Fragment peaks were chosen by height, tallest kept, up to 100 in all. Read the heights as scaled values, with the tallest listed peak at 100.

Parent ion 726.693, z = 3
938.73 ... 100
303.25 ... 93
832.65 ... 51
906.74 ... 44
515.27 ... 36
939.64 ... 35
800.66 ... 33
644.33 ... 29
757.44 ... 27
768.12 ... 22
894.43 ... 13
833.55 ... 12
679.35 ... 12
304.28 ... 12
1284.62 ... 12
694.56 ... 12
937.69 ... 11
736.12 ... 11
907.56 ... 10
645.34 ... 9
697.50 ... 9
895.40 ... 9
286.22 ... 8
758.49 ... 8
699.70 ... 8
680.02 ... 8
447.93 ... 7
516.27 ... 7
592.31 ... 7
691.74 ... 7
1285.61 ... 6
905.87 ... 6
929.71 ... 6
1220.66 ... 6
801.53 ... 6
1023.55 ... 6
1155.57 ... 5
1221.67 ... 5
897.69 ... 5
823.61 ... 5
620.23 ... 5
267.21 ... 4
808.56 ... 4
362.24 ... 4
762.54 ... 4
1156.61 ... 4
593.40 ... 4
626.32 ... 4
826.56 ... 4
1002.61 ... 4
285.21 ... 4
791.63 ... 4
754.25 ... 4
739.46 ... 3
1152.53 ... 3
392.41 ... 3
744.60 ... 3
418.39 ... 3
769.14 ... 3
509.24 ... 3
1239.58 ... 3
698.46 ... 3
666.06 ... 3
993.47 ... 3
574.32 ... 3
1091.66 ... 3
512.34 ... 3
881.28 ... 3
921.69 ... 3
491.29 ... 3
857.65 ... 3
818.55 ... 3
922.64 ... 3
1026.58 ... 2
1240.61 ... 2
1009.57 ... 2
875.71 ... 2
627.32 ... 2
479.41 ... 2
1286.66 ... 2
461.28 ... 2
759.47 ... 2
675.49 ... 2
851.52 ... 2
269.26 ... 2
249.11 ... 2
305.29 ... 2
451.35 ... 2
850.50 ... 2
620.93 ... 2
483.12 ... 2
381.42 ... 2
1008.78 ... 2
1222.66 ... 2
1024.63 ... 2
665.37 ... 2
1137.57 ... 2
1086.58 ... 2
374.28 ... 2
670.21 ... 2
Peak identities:
mz,ion
303.25,y2
515.27,y4
644.33,y5
757.44,y6
894.43,y7
1023.55,y8
512.34,y8++
1152.53,y9
1239.58,y10
850.50,y14++
392.41,b1
479.41,b2
592.31,b3
739.46,b4
826.56,b5
1026.58,b7
1155.57,b8
1284.62,b9
768.12,b11++
832.65,b12++
938.73,b14++
1002.61,b15++
285.21,y2-H2O
286.22,y2-NH3
626.32,y5-H2O
461.28,b2-H2O
1137.57,b8-H2O
451.35,a2
516.27,y4 isotope
645.34,y5 isotope
758.49,y6 isotope
895.40,y7 isotope
1024.63,y8 isotope
1156.61,b8 isotope
1240.61,y10 isotope
1285.61,b9 isotope
Match: [+304.2054]-SSLM[+15.9949]SLSEEHLEPDQR
Estimated confidence: very strong
Modifications: an iTRAQ 8-plex tag on the N-terminus and oxidation on M4
Monoisotopic mass: 2177.0577 Da
Explained intensity: 57%
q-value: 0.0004
Protein: A-kinase anchor protein 13 (Akap13, F1M3G7)
Location: 1624-1639
Order not fixed by the main ion series: P13-D14

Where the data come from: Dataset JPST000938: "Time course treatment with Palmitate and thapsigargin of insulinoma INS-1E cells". The sample analysed here came from Rattus rattus. Protease: trypsin. Fragmentation: CID; instrument: LTQ Orbitrap Velos. The fragment scans are low resolution (about ±0.5 m/z).